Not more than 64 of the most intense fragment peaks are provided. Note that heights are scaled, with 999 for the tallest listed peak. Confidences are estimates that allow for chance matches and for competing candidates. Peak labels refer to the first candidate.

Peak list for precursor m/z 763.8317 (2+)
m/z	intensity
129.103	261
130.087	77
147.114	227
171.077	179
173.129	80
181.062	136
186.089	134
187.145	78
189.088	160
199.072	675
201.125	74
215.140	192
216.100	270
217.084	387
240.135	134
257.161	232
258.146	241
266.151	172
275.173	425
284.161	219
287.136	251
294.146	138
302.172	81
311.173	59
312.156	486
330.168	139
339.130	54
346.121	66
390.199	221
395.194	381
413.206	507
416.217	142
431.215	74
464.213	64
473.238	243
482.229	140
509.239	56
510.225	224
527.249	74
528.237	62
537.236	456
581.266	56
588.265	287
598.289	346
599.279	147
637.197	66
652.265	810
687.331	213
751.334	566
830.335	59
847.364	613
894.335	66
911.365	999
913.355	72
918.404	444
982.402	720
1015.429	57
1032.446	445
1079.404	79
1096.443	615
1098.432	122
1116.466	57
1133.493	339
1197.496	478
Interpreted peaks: {"y1-H2O": 129.10, "y1-NH3": 130.09, "y1": 147.11, "int SL-CO": 173.13, "int NA": 186.09, "int LT-CO": 187.15, "a2": 189.09, "b2-H2O": 199.07, "int SL": 201.13, "int LT": 215.14, "int TN": 216.10, "b2": 217.08, "y2-H2O": 257.16, "y2-NH3": 258.15, "y2": 275.17, "int TNA": 287.14, "a3": 302.17, "b3-H2O": 312.16, "b3": 330.17, "int NAC(cam)": 346.12, "y3": 390.20, "b4-H2O": 413.21, "int SLTN": 416.22, "b4": 431.22, "y4-CH4SO": 473.24, "b5-H2O": 527.25, "b5-NH3": 528.24, "y4": 537.24, "y5-CH4SO": 588.27, "b6-H2O": 598.29, "y5": 652.27, "y6-CH4SO": 687.33, "y6": 751.33, "y7-CH4SO": 847.36, "y7-NH3": 894.34, "y7": 911.37, "y8-CH4SO": 918.40, "y8": 982.40, "y9-CH4SO": 1032.45, "y9": 1096.44, "y10-CH4SO": 1133.49, "y10": 1197.50}
Proposed sequence: ESLTNAC(cam)VDM(ox)DQK (confidence 0.99)
Modified residues: carbamidomethylation on C7 and oxidation on M10 | Formula: C59H99N17O26S2 | Explained intensity: 83% | Cleavages seen: 11 of 12 | Neutral mass: 1525.649 Da | Order not fixed by the main ion series: E1-S2

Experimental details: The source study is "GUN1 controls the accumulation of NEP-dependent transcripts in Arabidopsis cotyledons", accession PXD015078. In terms of species, the sample is from Arabidopsis thaliana. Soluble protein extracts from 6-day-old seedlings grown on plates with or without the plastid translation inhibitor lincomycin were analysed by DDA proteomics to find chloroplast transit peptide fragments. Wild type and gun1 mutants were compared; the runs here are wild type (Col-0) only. Sample conditions: strain: Col-0; genotype: wild type; material: seedlings (cotyledons); treatment: lincomycin; time: 6 days after sowing; extract: soluble protein fraction. Proteins were proteolysed with trypsin. Acquisition was done on Q Exactive.